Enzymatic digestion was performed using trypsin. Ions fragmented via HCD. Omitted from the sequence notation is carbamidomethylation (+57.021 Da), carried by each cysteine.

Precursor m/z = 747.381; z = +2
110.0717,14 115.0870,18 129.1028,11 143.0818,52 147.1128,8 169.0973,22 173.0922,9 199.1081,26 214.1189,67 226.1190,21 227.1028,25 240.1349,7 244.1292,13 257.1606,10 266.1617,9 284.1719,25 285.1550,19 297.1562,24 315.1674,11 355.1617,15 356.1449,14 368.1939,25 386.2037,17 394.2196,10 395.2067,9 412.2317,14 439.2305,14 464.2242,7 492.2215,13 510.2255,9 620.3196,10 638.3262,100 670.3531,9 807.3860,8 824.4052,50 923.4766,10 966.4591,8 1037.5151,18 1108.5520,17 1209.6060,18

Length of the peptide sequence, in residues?
14 residues in total.

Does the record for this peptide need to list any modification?
No, there is none to report.

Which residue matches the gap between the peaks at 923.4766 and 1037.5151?
A residue mass of 114.0429, that of asparagine (N), matches the observed gap of 114.0385.

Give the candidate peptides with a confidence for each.
AAAATANVWPEQHK - 99%

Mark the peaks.
m/z 110.0717: H immonium
m/z 115.0870: a2
m/z 129.1028: y1-H2O
m/z 143.0818: b2
m/z 147.1128: y1
m/z 173.0922: int(AT)
m/z 199.1081: int(PE-CO)
m/z 214.1189: b3
m/z 226.1190: int(AAT-H2O)
m/z 227.1028: int(PE)
m/z 244.1292: int(AAT)
m/z 257.1606: a4
m/z 266.1617: y2-H2O
m/z 284.1719: y2
m/z 285.1550: b4
m/z 315.1674: int(AAAT)
m/z 355.1617: int(PEQ)
m/z 368.1939: b5-H2O
m/z 386.2037: b5
m/z 394.2196: y3-H2O
m/z 395.2067: y3-NH3
m/z 412.2317: y3
m/z 439.2305: b6-H2O
m/z 492.2215: int(PEQH)
m/z 620.3196: y5-H2O
m/z 638.3262: y5
m/z 670.3531: b8
m/z 807.3860: y6-NH3
m/z 824.4052: y6
m/z 923.4766: y7
m/z 1037.5151: y8
m/z 1108.5520: y9
m/z 1209.6060: y10